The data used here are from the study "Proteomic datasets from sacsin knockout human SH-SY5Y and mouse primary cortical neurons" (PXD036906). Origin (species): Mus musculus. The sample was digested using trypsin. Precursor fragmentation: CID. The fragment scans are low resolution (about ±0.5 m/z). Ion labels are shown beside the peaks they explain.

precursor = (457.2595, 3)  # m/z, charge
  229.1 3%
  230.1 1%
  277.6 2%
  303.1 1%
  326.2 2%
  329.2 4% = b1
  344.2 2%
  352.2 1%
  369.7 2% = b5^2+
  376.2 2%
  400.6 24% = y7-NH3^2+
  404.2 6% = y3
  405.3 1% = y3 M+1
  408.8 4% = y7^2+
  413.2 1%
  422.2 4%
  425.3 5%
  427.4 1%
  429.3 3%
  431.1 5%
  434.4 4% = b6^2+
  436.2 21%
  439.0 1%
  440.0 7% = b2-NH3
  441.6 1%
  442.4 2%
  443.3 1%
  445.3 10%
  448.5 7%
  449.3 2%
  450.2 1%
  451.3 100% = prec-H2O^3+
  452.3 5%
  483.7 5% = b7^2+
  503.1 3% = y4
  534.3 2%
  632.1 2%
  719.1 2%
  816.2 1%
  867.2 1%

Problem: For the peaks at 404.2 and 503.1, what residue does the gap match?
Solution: Gap of 98.9 observed, consistent with residue mass 99.1 for valine (V).

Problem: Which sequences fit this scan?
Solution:
1. [TMT6plex]-VQPPSEVTQR: almost certain, 99%